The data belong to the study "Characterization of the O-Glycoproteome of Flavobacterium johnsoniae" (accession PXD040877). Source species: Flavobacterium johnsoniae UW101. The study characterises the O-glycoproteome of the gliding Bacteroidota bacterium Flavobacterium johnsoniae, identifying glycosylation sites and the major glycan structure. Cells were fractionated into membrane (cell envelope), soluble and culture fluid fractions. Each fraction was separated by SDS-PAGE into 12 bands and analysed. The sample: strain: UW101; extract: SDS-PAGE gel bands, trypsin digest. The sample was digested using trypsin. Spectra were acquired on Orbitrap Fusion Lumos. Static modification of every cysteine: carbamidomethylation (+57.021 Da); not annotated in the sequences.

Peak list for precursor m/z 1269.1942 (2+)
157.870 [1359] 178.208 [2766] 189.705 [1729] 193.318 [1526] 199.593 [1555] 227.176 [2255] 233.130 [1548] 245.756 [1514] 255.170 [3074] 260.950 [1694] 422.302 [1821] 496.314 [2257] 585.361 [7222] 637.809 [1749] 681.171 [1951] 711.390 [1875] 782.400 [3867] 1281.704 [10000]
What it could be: {"[Acetyl]-VLLQNGDVYVIPEGQTIAPELVK": 0.40}
Labelled peaks: a2 = 227.18 | b2 = 255.17 | b4 = 496.31 | y5 = 585.36 | b7 = 782.40 | y12 = 1281.70